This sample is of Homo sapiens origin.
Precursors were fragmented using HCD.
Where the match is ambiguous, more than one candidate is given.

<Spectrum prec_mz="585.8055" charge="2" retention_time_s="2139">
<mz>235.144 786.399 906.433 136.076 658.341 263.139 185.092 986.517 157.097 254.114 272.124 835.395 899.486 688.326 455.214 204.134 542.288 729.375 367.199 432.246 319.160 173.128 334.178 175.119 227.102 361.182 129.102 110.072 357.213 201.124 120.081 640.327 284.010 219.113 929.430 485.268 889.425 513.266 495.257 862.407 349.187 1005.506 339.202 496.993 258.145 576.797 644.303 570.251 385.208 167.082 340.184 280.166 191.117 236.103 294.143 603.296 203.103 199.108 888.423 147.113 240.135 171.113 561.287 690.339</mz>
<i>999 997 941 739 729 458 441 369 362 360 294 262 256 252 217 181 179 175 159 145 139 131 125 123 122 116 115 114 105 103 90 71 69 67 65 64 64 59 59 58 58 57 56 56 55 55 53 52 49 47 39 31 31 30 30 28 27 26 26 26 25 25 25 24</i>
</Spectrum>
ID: SPSLGAPELDGK [near certain, 99%]
Modified residues: none | Calculated monoisotopic mass: 1169.5928 Da | Precursor error: +3.1 ppm | Source protein: Transcription factor Gibbin (AHDC1, Q5TGY3) | Protein positions: 1367-1378 | Protein's organism: Homo sapiens
Assigned peaks:
129.102: y1-18
147.113: y1
157.097: a2
167.082: b2-18
171.113: LG internal
173.128: SL-28 internal
185.092: b2
199.108: PE-28 internal
201.124: SL internal
204.134: y2
227.102: PE internal
240.135: SLG-18 internal
254.114: b3-18
258.145: SLG internal
272.124: b3
319.160: y3
339.202: LGAP internal
340.184: PEL internal
357.213: a4
367.199: b4-18
385.208: b4
432.246: y4
455.214: PELD internal
485.268: a6
495.257: b6-18
513.266: b6
542.288: y11(2+)
561.287: y5
576.797: p-18(2+)
640.327: y6-18
658.341: y6
729.375: y7
786.399: y8
899.486: y9
986.517: y10